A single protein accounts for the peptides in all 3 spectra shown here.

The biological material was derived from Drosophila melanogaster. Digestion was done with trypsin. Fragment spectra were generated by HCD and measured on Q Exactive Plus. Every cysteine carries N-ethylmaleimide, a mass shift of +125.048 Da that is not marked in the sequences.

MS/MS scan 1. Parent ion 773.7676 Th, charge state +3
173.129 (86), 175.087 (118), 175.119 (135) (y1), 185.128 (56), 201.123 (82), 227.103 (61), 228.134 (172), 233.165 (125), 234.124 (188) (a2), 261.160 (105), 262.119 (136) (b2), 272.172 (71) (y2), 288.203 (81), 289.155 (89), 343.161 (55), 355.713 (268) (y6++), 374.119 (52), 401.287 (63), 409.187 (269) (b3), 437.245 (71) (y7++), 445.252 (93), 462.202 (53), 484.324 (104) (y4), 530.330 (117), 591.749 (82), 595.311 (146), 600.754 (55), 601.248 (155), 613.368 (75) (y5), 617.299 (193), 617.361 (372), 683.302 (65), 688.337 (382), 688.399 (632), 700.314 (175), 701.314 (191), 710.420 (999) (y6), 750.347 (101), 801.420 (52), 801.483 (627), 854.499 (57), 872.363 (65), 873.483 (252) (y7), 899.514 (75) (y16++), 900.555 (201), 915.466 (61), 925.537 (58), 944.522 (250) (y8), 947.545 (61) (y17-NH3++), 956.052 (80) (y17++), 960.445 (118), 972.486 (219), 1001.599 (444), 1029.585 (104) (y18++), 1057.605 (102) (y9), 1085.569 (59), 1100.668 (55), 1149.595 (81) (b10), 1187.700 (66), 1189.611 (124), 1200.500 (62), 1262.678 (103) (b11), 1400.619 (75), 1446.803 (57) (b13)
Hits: {"NFFIGVVDKELLAYPEVIPR": "firm"}

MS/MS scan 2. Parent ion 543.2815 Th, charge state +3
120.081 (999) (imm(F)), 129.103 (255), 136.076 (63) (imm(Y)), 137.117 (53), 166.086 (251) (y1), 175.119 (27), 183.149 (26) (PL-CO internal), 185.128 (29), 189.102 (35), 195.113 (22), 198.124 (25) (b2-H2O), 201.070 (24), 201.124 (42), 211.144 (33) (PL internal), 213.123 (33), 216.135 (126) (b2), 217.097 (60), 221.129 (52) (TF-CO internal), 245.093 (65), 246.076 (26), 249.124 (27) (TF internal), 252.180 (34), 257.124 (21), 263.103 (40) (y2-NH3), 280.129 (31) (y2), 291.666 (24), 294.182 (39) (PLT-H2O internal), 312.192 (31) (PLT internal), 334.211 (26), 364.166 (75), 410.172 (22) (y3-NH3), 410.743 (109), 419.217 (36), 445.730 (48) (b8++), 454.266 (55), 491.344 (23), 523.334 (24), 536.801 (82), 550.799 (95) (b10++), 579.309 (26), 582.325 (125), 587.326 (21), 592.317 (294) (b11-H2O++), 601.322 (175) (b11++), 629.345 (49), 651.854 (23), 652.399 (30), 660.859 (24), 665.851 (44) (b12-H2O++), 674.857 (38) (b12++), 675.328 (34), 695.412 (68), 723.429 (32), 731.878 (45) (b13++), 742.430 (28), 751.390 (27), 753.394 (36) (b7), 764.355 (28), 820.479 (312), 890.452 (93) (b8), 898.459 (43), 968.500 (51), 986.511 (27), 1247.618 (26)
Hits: {"SKGYFAVHPLTFNF": "firm"}

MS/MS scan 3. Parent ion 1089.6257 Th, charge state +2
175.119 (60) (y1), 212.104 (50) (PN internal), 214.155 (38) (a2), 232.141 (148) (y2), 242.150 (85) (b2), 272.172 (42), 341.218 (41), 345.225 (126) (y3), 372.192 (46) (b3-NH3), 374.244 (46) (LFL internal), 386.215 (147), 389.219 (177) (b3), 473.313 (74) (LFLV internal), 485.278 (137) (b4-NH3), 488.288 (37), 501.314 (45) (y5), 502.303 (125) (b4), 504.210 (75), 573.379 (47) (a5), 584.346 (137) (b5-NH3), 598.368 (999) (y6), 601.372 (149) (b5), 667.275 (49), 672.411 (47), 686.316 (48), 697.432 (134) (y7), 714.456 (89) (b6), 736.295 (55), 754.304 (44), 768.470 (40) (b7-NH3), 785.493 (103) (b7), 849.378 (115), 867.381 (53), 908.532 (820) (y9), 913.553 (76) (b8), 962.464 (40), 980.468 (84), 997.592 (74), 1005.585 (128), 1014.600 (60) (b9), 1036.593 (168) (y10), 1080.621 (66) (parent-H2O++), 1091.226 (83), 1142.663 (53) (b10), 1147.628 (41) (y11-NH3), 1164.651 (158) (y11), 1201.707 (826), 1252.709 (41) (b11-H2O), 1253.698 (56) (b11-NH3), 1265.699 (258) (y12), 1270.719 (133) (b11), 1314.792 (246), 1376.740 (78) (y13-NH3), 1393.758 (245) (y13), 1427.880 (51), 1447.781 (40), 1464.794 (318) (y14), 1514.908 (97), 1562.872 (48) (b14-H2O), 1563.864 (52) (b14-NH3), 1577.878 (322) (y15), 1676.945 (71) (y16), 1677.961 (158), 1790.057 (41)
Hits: {"QLFLVLAQTQQPNVPGVLGR": "firm"}

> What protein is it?
Complex I assembly factor Egm, mitochondrial (Egm, Q5U117).

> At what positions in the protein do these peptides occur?
NFFIGVVDKELLAYPEVIPR (72-91), QLFLVLAQTQQPNVPGVLGR (241-260), SKGYFAVHPLTFNF (626-639).

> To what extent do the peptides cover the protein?
The protein has 639 residues and they cover 54 of them (8%).